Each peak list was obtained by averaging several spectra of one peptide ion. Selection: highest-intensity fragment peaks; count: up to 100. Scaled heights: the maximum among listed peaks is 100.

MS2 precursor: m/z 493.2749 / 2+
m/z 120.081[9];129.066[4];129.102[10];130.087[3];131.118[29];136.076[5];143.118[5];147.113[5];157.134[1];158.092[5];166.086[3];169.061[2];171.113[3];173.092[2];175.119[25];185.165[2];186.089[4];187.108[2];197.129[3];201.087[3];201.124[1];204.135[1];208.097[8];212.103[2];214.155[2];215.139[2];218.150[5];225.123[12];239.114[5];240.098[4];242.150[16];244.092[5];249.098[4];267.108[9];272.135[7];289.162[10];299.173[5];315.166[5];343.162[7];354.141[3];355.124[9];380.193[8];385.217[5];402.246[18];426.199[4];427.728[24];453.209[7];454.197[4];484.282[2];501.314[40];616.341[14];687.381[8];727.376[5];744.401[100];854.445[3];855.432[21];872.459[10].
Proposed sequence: IQGADVINR
Reliability: 99%
Modified residues: none
Molecular formula: C41H72N14O14
Monoisotopic mass: 984.5352 Da
Bond coverage: 8 of 8
Protein match: Glycerol dehydrogenase (gldA, P0A9S5)
Species: Escherichia coli
Order taken from the database: none
Fragment ions:
| m/z | ion |
|---|---|
| 175.119 | y1 |
| 289.162 | y2 |
| 402.246 | y3 |
| 501.314 | y4 |
| 616.341 | y5 |
| 687.381 | y6 |
| 744.401 | y7 |
| 872.459 | y8 |
| 242.150 | b2 |
| 299.173 | b3 |
| 158.092 | y1-NH3 |
| 272.135 | y2-NH3 |
| 385.217 | y3-NH3 |
| 727.376 | y7-NH3 |
| 854.445 | y8-H2O |
| 855.432 | y8-NH3 |
| 427.728 | y8-H2O²⁺ |
| 225.123 | b2-NH3 |
| 214.155 | a2 |
| 129.066 | GA internal |
| 186.089 | QG internal |
| 244.092 | GAD internal |
| 343.162 | GADV internal |

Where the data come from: The sample was prepared from Escherichia coli. Fragmentation | HCD.